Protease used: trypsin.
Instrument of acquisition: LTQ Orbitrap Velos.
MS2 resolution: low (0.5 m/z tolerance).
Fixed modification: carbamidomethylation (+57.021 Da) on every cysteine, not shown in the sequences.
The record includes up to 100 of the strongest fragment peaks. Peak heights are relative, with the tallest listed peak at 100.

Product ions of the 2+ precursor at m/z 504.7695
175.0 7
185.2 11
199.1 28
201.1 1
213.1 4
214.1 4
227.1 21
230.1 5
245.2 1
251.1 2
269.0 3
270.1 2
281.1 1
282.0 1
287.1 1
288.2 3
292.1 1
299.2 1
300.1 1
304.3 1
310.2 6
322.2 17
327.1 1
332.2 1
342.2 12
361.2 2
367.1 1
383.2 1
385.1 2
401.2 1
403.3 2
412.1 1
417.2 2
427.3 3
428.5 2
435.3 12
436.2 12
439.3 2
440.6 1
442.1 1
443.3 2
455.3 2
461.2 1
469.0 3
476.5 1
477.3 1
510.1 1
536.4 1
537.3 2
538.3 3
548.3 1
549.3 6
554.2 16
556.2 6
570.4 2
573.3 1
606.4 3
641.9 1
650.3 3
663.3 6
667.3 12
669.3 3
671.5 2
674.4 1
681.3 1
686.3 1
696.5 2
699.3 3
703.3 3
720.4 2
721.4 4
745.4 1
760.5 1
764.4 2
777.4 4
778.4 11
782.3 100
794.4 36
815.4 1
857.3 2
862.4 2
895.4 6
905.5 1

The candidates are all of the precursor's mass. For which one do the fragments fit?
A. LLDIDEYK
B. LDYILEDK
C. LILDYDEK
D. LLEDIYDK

Choice A, LLDIDEYK. Per candidate, the matched b and y ions number 12 for A, 2 for B, 7 for C and 7 for D.

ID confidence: 99%
Explained peaks: 782.3: y6 | 199.1: a2 | 227.1: b2 | 554.2: y4 | 342.2: b3 | 667.3: y5 | 310.2: y2 | 895.4: y7 | 650.3: y5-17 | 427.3: a4 | 699.3: b6 | 570.4: b5 | 439.3: y3